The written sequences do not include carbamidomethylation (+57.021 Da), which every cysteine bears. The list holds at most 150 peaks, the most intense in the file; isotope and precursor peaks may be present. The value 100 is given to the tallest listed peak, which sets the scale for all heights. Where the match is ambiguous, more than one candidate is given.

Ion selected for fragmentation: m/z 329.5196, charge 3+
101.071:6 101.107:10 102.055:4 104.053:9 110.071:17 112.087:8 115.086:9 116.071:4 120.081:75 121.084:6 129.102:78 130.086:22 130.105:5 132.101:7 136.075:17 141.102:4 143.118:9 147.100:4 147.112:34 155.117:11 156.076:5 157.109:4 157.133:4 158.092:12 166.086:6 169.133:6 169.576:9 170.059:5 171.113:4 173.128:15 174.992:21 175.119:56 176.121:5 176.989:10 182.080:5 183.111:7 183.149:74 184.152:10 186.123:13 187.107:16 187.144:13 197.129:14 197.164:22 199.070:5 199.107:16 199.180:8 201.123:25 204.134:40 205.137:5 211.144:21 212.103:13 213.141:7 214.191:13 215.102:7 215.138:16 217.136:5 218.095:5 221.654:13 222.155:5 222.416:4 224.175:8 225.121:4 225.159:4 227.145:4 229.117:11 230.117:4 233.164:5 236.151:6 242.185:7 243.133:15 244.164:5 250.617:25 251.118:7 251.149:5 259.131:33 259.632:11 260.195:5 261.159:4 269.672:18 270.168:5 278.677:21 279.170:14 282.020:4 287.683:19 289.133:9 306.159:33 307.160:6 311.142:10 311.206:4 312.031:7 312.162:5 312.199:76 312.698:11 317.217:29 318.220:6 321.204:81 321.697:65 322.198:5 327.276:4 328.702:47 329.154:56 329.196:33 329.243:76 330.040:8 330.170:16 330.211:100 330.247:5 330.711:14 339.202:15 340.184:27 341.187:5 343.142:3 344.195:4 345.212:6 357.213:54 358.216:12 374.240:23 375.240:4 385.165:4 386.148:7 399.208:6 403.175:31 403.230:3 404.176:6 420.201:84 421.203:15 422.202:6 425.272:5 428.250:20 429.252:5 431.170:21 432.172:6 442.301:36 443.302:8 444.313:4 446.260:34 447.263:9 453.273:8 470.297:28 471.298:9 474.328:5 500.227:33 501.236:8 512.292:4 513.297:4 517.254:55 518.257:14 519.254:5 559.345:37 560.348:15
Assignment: KIDIPNMR
Confidence in the match: very high, 99%
Other candidates: nothing close
Modifications: none; Formula: C42H75N13O12S; Mass error: -0.9 ppm; Share of listed intensity explained: 28%; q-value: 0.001; Measured neutral mass: 985.537 Da; Order not fixed by the main ion series: K1-I2
Fragment assignments: y1 +R 175.119 | y2 +M 306.159 | y3 +N 420.201 | y4 +P 517.254 | y4++ 259.131 | b2 +KI 242.185 | b3 +D 357.213 | b4 +I 470.297 | y1-H2O 157.109 | y1-NH3 158.092 | y2-NH3 289.133 | y3-NH3 403.175 | y4-NH3 500.227 | y4-NH3++ 250.617 | b2-H2O 224.175 | b2-NH3 225.159 | b3-H2O 339.202 | b3-NH3 340.184 | b4-NH3 453.273 | a1 101.107 | a2 214.191 | a4 442.301 | internal PNM 343.142 | imm M 104.053 | imm R-NH3 112.087 | y1 M+1 176.121 | y4-NH3++ M+1 251.118 | y4++ M+1 259.632 | y2 M+1 307.160 | b3-NH3 M+1 341.187 | b3 M+1 358.216 | y3-NH3 M+1 404.176 | y3 M+1 421.203 | a4 M+1 443.302 | b4 M+1 471.298 | y4 M+1 518.257

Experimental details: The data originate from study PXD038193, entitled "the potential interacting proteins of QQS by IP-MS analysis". The biological material was derived from Arabidopsis thaliana. Experimental condition: material: anthers; time: flower stage 12-15; genotype: wild type; extract: anti-FLAG immunoprecipitation. Digestion of the proteins employed trypsin. Fragmentation was carried out by HCD, with LTQ as the instrument.